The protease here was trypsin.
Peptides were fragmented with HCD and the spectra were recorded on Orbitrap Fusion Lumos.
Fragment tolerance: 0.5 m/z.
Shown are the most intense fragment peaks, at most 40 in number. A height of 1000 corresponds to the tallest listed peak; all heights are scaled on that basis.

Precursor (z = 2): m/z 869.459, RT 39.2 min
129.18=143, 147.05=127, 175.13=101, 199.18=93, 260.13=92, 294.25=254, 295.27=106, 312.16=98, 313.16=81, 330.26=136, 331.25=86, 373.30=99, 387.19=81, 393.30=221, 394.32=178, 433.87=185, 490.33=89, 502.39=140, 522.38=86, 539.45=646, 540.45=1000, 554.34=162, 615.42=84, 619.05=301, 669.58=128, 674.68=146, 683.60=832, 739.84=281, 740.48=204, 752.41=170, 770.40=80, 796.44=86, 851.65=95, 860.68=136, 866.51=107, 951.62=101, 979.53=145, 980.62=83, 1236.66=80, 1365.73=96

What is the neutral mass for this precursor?
1736.903 Da, where the mass equals 2 times (m/z − 1.00728).

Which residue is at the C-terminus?
That is lysine (K).

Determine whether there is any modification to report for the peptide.
No, none.

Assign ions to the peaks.
- y1+, 147.05
- y2+, 260.13
- y4+, 502.39
- b5+, 615.42
- b6+, 752.41
- b7+, 866.51
- b7++, 433.87
- b8+, 979.53
- b8++, 490.33
- b9++, 554.34
- b13++, 796.44
- y1-H2O+, 129.18
- y3+ or b3+, 373.30
- y10++ or b10++, 619.05
- y11++ or b11++, 683.60
- b11+ or y11+, 1365.73
- prec-H2O++, 860.68
- b8+ isotope, 980.62

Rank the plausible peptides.
TRDELHNIQEELIK [98%]

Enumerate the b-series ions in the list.
b5, b6, b7, b8, b9 and b13.

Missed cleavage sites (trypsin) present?
Missed cleavages: 1; C-terminal to R2.

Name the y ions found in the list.
y1, y2 and y4.